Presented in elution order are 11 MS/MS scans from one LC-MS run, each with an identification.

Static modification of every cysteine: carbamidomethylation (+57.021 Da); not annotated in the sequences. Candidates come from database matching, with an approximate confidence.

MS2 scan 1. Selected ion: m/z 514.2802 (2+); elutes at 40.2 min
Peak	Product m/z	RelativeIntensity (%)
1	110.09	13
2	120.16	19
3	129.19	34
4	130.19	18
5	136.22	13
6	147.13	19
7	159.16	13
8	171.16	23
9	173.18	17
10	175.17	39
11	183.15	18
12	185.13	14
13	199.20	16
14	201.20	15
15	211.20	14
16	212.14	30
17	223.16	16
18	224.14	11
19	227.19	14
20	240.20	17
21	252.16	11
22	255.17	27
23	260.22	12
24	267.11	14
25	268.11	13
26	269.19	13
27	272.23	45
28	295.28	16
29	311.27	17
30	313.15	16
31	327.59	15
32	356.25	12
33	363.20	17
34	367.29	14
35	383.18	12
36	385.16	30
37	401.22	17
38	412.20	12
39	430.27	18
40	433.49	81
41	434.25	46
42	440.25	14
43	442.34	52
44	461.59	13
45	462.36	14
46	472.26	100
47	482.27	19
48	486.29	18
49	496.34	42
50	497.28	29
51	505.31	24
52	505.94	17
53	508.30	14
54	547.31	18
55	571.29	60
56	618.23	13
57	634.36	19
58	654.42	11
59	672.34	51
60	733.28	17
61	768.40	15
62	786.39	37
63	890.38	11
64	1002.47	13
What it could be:
1. SGPNTVSIPR (99%)
Modified residues: none
Mass error: +0.0 ppm
Matched intensity: 32%
Cleavages seen: 8 of 9
Source protein: Putative virion structural protein 15 (SPN3US_0148, G5DEP1)
Identified fragments: y4 = 472.26 | y5 = 571.29 | y8²⁺ = 442.34 | y6 = 672.34 | y2 = 272.23 | y1 = 175.17 | y7 = 786.39 | y3 = 385.16 | prec-H2O²⁺ = 505.31 | y7-H2O = 768.40 | b4 = 356.25

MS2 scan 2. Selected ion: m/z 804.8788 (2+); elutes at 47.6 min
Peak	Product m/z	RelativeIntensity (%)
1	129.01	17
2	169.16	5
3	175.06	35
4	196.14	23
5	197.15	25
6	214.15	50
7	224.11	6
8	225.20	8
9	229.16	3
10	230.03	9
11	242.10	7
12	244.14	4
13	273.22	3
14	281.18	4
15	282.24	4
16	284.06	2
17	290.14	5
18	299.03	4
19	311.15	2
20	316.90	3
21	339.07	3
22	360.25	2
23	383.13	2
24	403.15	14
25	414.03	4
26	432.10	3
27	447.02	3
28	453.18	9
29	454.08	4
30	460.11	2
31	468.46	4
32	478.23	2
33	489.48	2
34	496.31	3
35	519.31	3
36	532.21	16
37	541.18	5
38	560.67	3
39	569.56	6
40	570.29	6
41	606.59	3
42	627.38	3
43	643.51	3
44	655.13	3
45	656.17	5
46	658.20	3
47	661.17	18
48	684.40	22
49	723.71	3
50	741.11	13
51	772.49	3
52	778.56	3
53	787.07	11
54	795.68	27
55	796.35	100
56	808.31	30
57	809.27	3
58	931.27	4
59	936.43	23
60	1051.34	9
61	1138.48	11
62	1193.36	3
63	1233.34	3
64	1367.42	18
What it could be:
1. QIGGDSDKFEELDR (99%)
Modified residues: none
Mass error: +0.2 ppm
Matched intensity: 55%
Cleavages seen: 13 of 13
Identified fragments: a2 = 214.15 | y1 = 175.06 | y6 = 808.31 | prec-H2O²⁺ = 795.68 | y7 = 936.43 | y12²⁺ = 684.40 | y12 = 1367.42 | y5 = 661.17 | y4 = 532.21 | y3 = 403.15 | y13²⁺ = 741.11 | y9 = 1138.48 | y8 = 1051.34 | b5-H2O = 453.18 | b2-NH3 = 225.20 | b2 = 242.10 | b2-H2O = 224.11 | y2 = 290.14 | b6-NH3 = 541.18 | b7-NH3 = 656.17 | b9-NH3 = 931.27 | b3-H2O = 281.18 | b3 = 299.03 | b4-NH3 = 339.07 | y6 M+1 = 809.27 | b7-H2O = 655.13 | y10²⁺ = 627.38

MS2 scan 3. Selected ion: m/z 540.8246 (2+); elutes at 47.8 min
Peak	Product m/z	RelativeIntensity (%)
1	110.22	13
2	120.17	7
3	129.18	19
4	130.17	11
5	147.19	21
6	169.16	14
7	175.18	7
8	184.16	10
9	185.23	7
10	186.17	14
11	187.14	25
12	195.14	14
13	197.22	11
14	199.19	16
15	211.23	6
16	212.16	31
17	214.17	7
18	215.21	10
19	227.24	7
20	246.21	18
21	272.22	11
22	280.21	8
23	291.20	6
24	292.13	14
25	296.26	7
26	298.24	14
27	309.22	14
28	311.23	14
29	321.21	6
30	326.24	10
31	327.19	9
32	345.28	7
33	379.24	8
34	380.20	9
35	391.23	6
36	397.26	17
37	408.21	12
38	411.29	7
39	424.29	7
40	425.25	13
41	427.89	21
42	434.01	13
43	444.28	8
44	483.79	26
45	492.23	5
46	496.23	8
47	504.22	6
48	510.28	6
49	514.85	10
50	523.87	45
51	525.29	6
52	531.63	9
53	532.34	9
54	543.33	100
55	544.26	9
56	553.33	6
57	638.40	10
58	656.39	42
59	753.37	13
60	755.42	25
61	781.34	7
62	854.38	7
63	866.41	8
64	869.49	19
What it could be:
1. NPNVIPTVVK (99%)
Modified residues: none
Mass error: +0.7 ppm
Matched intensity: 51%
Cleavages seen: 8 of 9
Source protein: Putative virion structural protein 13 (SPN3US_0146, G5DEN9)
Identified fragments: y5 = 543.33 | y6 = 656.39 | b2 = 212.16 | y9²⁺ = 483.79 | y7 = 755.42 | y1 = 147.19 | y1-H2O = 129.18 | y8 = 869.49 | y2 = 246.21 | a4 = 397.26 | b2-NH3 = 195.14 | a3 = 298.24 | b3-NH3 = 309.22 | b4 = 425.25 | b4-NH3 = 408.21 | y5²⁺ = 272.22 | a2 = 184.16 | b3 = 326.24 | y6-H2O = 638.40 | y5 M+1 = 544.26 | y3 = 345.28 | a5 = 510.28 | y5-H2O = 525.29

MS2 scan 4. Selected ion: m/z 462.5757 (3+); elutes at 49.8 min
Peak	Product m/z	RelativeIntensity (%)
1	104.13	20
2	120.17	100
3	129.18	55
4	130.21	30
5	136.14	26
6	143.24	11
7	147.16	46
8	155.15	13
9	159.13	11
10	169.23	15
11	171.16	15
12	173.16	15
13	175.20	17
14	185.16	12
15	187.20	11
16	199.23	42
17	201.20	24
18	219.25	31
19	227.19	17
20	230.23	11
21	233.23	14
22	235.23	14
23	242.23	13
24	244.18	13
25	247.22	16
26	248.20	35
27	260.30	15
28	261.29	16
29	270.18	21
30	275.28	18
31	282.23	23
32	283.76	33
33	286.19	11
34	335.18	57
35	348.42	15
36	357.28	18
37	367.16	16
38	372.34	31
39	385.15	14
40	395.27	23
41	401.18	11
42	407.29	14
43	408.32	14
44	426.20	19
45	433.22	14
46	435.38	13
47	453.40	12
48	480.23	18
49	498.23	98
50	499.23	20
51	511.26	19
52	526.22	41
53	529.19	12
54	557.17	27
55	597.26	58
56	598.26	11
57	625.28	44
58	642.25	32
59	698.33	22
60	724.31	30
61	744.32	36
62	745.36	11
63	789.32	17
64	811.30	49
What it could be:
1. IKDPGMFVYSTK (99%)
Modified residues: none
Mass error: -0.6 ppm
Matched intensity: 48%
Cleavages seen: 9 of 11
Source protein: Uncharacterized protein (SPN3US_0008, G5DEA1)
Identified fragments: imm(F) = 120.17 | y4 = 498.23 | y5 = 597.26 | y3 = 335.18 | y1-H2O = 129.18 | y1 = 147.16 | b9²⁺ = 526.22 | y6 = 744.32 | y2 = 248.20 | b6 = 642.25 | imm(Y) = 136.14 | b7²⁺ = 395.27 | imm(M) = 104.13 | y4 M+1 = 499.23 | b5 = 511.26 | y4-H2O = 480.23 | b3 = 357.28 | b7 = 789.32 | b2 = 242.23 | y5 M+1 = 598.26 | y6 M+1 = 745.36

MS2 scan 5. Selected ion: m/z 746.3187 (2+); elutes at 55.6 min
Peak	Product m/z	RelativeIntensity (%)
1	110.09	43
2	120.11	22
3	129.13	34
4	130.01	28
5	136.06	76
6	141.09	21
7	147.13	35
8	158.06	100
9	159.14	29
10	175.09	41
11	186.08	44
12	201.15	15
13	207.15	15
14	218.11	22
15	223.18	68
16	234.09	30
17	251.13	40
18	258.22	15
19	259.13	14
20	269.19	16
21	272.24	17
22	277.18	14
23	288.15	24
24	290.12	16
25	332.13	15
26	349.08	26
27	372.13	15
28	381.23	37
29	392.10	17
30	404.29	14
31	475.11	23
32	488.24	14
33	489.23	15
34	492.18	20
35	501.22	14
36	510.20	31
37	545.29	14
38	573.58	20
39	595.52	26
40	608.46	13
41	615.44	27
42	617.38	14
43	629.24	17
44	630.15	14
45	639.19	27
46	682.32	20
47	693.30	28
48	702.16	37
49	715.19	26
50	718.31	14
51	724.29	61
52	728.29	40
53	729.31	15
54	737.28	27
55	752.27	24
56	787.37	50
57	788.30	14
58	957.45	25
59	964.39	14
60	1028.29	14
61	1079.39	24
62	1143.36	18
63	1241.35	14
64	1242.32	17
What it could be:
1. NAYDEM(ox)LEEFSK (99%)
Modified residues: oxidation on M6
Mass error: -0.5 ppm
Matched intensity: 36%
Cleavages seen: 9 of 11
Source protein: Uncharacterized protein (SPN3US_0128, G5DEM1)
Identified fragments: a2 = 158.06 | imm(Y) = 136.06 | b2 = 186.08 | y3 = 381.23 | y1 = 147.13 | y1-H2O = 129.13 | y4 = 510.20 | y2 = 234.09 | prec-H2O²⁺ = 737.28 | y5 = 639.19 | b3 = 349.08 | y6 = 752.27 | imm(F) = 120.11 | y4-H2O = 492.18 | y9 = 1143.36 | b3-NH3 = 332.13 | b8-H2O = 964.39 | y8 = 1028.29 | b10-NH3 = 1241.35

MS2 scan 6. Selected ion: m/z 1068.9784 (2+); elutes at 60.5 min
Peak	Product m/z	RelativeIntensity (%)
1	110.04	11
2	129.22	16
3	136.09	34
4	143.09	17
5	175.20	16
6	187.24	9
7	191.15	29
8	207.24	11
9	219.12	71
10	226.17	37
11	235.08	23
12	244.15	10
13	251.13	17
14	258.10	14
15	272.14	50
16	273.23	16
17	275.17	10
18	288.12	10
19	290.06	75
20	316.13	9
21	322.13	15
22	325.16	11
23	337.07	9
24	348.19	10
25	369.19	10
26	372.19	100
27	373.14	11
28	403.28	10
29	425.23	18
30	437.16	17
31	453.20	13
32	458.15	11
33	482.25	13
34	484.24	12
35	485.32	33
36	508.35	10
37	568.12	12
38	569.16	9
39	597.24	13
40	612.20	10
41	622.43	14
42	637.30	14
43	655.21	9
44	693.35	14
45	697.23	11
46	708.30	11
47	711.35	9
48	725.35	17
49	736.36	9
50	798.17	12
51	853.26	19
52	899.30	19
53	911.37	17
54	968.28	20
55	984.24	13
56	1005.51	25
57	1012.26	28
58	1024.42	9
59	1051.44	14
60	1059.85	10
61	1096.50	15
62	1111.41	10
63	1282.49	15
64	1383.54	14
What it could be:
1. SMAYSDVTWQDCAHLPQK (99%)
Modified residues: only the fixed ones
Mass error: +0.8 ppm
Matched intensity: 53%
Cleavages seen: 14 of 17
Source protein: Uncharacterized protein (SPN3US_0175, G5DER8)
Identified fragments: y3 = 372.19 | b3 = 290.06 | b2 = 219.12 | b3-H2O = 272.14 | imm(Y) = 136.09 | y4 = 485.32 | a2 = 191.15 | y8 = 968.28 | y7 = 853.26 | a4 = 425.23 | y10 = 1282.49 | y9 = 1096.50 | y2-NH3 = 258.10 | b6-H2O = 637.30 | y6 = 693.35 | y11 = 1383.54 | y5 = 622.43 | b4 = 453.20 | imm(H) = 110.04 | y3 M+1 = 373.14 | prec-H2O²⁺ = 1059.85 | y2 = 275.17 | b6 = 655.21 | b7-H2O = 736.36

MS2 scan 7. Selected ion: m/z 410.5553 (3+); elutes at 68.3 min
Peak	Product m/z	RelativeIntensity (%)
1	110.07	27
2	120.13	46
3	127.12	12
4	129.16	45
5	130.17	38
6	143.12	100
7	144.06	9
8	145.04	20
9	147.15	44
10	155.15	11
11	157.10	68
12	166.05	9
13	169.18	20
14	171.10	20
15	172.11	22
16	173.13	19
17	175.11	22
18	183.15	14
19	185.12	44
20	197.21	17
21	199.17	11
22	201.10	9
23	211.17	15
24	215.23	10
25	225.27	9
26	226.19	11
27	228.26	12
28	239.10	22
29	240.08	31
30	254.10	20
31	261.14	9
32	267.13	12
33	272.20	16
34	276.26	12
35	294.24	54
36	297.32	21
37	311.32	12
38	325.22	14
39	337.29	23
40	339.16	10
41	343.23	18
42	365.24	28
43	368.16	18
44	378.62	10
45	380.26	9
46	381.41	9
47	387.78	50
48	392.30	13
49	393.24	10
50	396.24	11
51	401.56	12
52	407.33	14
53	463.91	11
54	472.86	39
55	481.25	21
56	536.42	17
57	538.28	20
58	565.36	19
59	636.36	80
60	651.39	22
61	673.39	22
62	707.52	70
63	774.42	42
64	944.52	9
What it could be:
1. DGIGITHEIFK (99%)
Modified residues: none
Mass error: -0.9 ppm
Matched intensity: 33%
Cleavages seen: 8 of 10
Source protein: Putative virion structural protein 2 (SPN3US_0048, G5DEE1)
Identified fragments: y2 = 294.24 | y6²⁺ = 387.78 | imm(F) = 120.13 | y1-H2O = 129.16 | y1 = 147.15 | y6 = 774.42 | y8²⁺ = 472.86 | imm(H) = 110.07 | y5²⁺ = 337.29 | y5 = 673.39 | a2 = 145.04 | b4 = 343.23 | y4 = 536.42 | y3 = 407.33 | b4-H2O = 325.22 | y2-H2O = 276.26 | b2-H2O = 155.15 | y8 = 944.52

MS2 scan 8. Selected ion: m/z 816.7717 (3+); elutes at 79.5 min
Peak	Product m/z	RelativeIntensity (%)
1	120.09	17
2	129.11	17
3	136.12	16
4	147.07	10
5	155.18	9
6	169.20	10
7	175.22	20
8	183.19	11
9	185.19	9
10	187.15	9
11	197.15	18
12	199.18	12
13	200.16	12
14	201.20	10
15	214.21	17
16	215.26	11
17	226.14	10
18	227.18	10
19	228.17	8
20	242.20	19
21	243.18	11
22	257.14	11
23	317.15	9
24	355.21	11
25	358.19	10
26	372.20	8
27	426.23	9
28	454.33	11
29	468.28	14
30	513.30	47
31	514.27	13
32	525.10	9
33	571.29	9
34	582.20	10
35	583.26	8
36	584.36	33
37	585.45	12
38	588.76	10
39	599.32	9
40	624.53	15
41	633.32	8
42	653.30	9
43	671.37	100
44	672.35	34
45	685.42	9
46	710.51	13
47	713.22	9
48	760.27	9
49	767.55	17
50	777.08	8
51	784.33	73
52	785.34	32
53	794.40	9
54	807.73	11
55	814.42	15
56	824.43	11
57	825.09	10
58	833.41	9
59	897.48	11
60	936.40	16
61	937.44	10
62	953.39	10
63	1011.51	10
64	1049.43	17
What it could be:
1. QLIEQHGFIQAGDNLLSAPVAAR (99%)
Modified residues: none
Mass error: +0.5 ppm
Matched intensity: 53%
Cleavages seen: 12 of 22
Identified fragments: y7 = 671.37 | y8 = 784.33 | y5 = 513.30 | y7 M+1 = 672.35 | y6 = 584.36 | y8 M+1 = 785.34 | y1 = 175.22 | b2 = 242.20 | imm(F) = 120.09 | a2 = 214.21 | b11-H2O²⁺ = 624.53 | b13-H2O²⁺ = 710.51 | y5 M+1 = 514.27 | y6 M+1 = 585.45 | y9 = 897.48 | b3 = 355.21 | y5²⁺ = 257.14 | y10 = 1011.51 | b8 = 953.39 | b15²⁺ = 833.41 | y3 = 317.15 | b11²⁺ = 633.32

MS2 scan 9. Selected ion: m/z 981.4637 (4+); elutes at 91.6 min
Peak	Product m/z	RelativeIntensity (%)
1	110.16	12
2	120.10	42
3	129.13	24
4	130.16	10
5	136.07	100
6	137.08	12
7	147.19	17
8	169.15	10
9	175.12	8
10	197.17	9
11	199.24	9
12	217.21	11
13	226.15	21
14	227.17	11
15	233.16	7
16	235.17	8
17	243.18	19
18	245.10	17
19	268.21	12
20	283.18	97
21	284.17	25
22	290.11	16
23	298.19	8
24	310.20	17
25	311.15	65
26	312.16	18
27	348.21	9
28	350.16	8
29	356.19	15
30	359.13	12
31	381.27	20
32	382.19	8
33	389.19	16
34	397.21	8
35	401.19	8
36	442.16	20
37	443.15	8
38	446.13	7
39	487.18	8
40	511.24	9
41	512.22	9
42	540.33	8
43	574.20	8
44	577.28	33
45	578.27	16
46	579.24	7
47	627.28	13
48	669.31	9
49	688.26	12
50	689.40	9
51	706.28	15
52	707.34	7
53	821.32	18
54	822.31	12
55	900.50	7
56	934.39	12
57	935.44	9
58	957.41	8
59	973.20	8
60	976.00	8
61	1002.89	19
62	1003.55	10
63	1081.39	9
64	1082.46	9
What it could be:
1. YFMLNKPQGYVCSTDDPDHPTVLYFLDEPVAYK (90%)
Modified residues: only the fixed ones
Mass error: -0.3 ppm
Matched intensity: 57%
Cleavages seen: 13 of 32
Identified fragments: imm(Y) = 136.07 | a2 = 283.18 | b2 = 311.15 | imm(F) = 120.10 | y5 = 577.28 | y1-H2O = 129.13 | y3 = 381.27 | b3 = 442.16 | y17²⁺ = 1002.89 | y7 = 821.32 | y1 = 147.19 | y2 = 310.20 | y5 M+1 = 578.27 | y6 = 706.28 | y7 M+1 = 822.31 | y8 = 934.39 | imm(H) = 110.16 | b5 = 669.31 | y9 = 1081.39 | y8 M+1 = 935.44 | b3 M+1 = 443.15 | b9²⁺ = 540.33 | y6 M+1 = 707.34

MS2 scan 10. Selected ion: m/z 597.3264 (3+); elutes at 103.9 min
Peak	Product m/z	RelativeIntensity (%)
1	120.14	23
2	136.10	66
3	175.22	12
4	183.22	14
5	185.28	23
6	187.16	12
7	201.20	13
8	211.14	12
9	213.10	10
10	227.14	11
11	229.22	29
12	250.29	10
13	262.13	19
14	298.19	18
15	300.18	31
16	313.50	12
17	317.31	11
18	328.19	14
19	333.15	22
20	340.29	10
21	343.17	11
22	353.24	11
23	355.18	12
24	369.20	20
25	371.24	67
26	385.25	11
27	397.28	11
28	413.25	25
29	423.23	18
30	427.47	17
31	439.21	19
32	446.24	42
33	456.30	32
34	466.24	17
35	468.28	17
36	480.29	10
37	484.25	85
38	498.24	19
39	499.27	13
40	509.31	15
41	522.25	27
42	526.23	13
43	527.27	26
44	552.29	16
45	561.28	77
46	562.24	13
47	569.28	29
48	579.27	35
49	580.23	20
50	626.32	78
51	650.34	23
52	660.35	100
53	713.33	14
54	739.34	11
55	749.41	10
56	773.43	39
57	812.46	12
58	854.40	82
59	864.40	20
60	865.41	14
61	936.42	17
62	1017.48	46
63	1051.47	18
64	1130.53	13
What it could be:
1. RCPLVIDYLVDLASR (99%)
Modified residues: only the fixed ones
Mass error: +1.0 ppm
Matched intensity: 44%
Cleavages seen: 11 of 14
Identified fragments: y6 = 660.35 | b7 = 854.40 | b5 = 626.32 | y5 = 561.28 | imm(Y) = 136.10 | b8 = 1017.48 | y4 = 446.24 | y7 = 773.43 | b4 = 527.27 | y3 = 333.15 | y2 = 262.13 | y9 = 1051.47 | y8 = 936.42 | b8²⁺ or b4-H2O = 509.31 | y9²⁺ = 526.23 | y5 M+1 = 562.24 | b9 = 1130.53 | y1 = 175.22 | b6 = 739.34

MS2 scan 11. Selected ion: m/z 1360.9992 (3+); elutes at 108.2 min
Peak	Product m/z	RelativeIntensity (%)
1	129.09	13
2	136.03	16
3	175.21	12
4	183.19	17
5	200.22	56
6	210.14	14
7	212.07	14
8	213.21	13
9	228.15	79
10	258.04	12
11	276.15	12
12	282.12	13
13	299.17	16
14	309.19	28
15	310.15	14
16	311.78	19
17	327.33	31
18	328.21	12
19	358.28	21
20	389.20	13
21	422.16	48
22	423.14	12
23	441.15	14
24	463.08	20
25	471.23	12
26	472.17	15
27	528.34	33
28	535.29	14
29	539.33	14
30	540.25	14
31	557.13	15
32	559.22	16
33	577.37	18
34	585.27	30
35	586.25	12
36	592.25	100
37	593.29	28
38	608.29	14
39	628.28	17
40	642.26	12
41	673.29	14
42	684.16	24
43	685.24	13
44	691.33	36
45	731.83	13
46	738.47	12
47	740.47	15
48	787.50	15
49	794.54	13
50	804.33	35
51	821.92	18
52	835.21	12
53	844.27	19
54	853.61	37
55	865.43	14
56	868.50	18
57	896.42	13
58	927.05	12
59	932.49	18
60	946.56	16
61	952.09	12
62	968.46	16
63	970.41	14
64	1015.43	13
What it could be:
1. QVVPDYEHLKDAYELLWEM(ox)PNNDGYLQLVGIM(ox)QK (90%)
Modified residues: oxidation on M19 and oxidation on M32
Mass error: +2.7 ppm
Matched intensity: 48%
Cleavages seen: 12 of 33
Identified fragments: y5 = 592.25 | b2 = 228.15 | a2 = 200.22 | y3 = 422.16 | y15²⁺ = 853.61 | y6 = 691.33 | y7 = 804.33 | b3 = 327.33 | b3-H2O = 309.19 | y5 M+1 = 593.29 | y8 = 932.49 | imm(Y) = 136.03 | a3 = 299.17 | b8 = 968.46 | y4 = 535.29 | b5 = 539.33 | y6-H2O = 673.29 | y1-H2O = 129.09 | y3 M+1 = 423.14 | y16²⁺ = 927.05

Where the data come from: The sample originates from Salmonella phage SPN3US. Conditions of this sample: material: cells; medium: M9CA medium with glucose. Protease used: trypsin. Run on Orbitrap Fusion Lumos. Fragment m/z values are accurate only to about 0.5.